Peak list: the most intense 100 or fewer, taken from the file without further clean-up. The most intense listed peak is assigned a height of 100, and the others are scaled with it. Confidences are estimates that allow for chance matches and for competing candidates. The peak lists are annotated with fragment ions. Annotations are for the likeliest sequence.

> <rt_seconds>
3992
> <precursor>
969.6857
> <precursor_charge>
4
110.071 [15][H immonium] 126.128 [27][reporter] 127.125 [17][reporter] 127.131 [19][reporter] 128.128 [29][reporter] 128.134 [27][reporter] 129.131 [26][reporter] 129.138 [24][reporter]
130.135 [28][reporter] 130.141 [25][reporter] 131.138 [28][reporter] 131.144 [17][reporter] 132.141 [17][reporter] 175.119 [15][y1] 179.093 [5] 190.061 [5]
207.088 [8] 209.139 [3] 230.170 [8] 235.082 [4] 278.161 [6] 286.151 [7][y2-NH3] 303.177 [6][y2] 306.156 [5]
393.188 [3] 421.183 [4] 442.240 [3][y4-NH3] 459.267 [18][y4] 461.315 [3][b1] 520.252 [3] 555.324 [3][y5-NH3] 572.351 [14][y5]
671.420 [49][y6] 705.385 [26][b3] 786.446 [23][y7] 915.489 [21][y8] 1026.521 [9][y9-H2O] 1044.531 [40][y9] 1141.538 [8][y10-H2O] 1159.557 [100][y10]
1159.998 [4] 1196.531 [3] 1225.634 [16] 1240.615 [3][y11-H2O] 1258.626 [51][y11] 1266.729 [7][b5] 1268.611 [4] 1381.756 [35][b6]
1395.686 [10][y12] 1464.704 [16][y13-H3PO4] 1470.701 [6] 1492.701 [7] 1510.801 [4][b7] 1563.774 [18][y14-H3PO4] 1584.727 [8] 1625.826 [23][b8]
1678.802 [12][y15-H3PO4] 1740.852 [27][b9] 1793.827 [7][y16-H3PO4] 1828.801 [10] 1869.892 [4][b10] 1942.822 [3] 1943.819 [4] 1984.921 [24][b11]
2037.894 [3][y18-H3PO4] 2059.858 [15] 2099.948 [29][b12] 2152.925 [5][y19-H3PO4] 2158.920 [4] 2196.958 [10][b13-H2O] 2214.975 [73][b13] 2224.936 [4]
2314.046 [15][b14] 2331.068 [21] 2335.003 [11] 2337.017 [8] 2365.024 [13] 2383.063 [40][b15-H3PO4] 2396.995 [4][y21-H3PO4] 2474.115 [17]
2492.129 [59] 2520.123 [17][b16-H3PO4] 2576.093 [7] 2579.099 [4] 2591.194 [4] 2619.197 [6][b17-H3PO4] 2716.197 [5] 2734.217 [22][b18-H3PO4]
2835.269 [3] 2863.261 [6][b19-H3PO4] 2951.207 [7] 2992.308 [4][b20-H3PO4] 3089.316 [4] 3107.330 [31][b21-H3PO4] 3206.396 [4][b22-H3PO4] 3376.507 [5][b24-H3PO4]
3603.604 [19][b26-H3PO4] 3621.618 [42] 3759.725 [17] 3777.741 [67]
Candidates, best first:
1. [TMTpro]-REDK[TMTpro]EDEDDEDDDVS[Phospho]HVDEEDVLGVQR 99%
Modifications: a TMTpro tag on the N-terminus, a TMTpro tag on K4 and phosphorylation on S15; Monoisotopic mass: 3874.7151 Da; Error: -0.4 ppm; Intensity explained: 73%; Cleavages seen: 23 of 26; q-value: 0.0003; Taxon: Mus musculus

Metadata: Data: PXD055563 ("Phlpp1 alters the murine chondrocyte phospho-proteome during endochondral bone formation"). organism=Mus musculus. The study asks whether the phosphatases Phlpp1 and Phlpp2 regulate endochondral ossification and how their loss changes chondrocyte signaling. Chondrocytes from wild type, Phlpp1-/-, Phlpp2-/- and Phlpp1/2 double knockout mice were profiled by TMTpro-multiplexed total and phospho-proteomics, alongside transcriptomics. Conditions of this sample: material: chondrocytes; extract: phosphopeptide enriched (Fe-NTA); fraction: 02. Protease: trypsin. Source instrument: Orbitrap Fusion Lumos.